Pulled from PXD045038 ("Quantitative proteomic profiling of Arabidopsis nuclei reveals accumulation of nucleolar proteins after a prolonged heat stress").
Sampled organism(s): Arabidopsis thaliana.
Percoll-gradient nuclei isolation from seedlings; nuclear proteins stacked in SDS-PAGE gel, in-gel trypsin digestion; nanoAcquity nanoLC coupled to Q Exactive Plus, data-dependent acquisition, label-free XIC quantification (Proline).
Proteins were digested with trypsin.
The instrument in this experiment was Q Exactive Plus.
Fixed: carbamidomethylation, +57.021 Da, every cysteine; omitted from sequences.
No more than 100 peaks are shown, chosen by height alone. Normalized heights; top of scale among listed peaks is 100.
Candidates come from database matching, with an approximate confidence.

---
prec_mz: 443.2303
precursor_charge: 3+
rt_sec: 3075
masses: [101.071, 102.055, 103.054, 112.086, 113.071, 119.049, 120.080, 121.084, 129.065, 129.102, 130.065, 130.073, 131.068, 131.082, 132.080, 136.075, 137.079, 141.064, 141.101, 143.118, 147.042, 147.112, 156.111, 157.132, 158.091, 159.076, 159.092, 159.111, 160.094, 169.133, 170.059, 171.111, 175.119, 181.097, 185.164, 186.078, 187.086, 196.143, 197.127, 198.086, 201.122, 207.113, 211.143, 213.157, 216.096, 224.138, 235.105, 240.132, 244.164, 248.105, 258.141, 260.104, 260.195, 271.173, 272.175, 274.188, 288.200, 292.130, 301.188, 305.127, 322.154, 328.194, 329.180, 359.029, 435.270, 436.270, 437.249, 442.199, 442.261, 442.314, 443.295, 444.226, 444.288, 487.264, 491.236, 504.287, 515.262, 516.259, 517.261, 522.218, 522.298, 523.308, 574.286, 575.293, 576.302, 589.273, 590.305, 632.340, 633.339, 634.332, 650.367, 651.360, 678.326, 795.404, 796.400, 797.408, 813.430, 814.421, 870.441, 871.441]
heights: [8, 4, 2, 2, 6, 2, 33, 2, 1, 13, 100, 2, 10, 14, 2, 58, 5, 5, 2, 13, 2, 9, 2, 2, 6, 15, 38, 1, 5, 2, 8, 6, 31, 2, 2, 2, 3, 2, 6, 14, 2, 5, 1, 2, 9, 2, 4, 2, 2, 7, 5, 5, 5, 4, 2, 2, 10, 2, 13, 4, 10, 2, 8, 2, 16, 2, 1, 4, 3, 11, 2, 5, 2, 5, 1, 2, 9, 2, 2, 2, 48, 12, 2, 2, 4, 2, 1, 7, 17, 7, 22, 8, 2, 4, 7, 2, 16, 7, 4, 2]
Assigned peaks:
mz,ion
175.119,y1 +R
288.200,y2 +L
435.270,y3 +F
522.298,y4 +S
650.367,y5 +Q
813.430,y6 +Y
159.076,b2 +AS
216.096,b3 +G
329.180,b4 +L
515.262,b5 +W
678.326,b6 +Y
158.091,y1-17
271.173,y2-17
504.287,y4-18
632.340,y5-18
633.339,y5-17
795.404,y6-18
796.400,y6-17
576.302,y9-18^2+
141.064,b2-18
198.086,b3-18
131.082,a2
301.188,a4
487.264,a5
143.118,internal-GL-28
171.111,internal-GL
292.130,internal-YQ
444.226,internal-SGLW
101.071,immonium Q
112.086,immonium R-17
120.080,immonium F
136.075,immonium Y
159.092,immonium W
121.084,immonium F 13C
137.079,immonium Y 13C
160.094,immonium W 13C
272.175,y2-17 13C
436.270,y3 13C
797.408,y6-17 13C
Match: ASGLWYQSFLR
Assignment confidence: very high, 99%
Chemical formula: C63H90N16O16
Calculated monoisotopic mass: 1326.6721 Da
Mass error: -2.3 ppm
Explained intensity: 59%
Cleavages seen: 9 of 10
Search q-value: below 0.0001
Precursor neutral mass: 1326.669 Da
Stretches of unproven order: A1-S2